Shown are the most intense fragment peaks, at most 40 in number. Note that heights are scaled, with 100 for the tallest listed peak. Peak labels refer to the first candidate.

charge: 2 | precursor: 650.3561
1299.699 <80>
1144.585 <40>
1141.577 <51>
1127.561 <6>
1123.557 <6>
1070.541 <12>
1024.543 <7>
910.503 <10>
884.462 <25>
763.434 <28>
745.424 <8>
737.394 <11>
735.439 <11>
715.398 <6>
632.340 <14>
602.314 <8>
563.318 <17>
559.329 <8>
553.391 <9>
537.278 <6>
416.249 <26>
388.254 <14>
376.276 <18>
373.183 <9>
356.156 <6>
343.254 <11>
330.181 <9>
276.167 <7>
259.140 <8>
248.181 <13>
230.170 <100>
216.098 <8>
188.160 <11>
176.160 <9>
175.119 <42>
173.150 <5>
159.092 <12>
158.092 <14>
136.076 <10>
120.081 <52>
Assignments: 175.119 (y1 +R), 276.167 (y2 +T), 537.278 (y4 +FN), 737.394 (y6 +SL), 884.462 (y7 +F), 416.249 (b1 +[TMT6plex]-W), 563.318 (b2 +F), 763.434 (b4 +SL), 910.503 (b5 +F), 1024.543 (b6 +N), 158.092 (y1-NH3), 259.140 (y2-NH3), 373.183 (y3-NH3), 632.340 (b3-H2O), 745.424 (b4-H2O), 388.254 (a1), 735.439 (a4), 1299.699 (parent), 216.098 (int. NT), 120.081 (F immonium), 159.092 (W immonium), 230.170 (tag ion)
Candidate: [TMT6plex]-WFSLFNTR (secure, 99%)
PTMs: a TMT 6/10/11-plex tag on the N-terminus; Chemical formula: C60[13C]4H91N14[15N]O14; Precursor mass error: +0.2 ppm; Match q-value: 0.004; Measured neutral mass: 1298.698 Da; Cleavage: one end was not made by the enzyme; Order taken from the database: S3-L4

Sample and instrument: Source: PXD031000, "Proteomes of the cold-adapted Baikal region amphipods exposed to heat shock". Proteins were digested with trypsin. Acquired on Q Exactive. These are deconvoluted peaks, so an ion of higher charge, the precursor included, can appear at its 1+ m/z.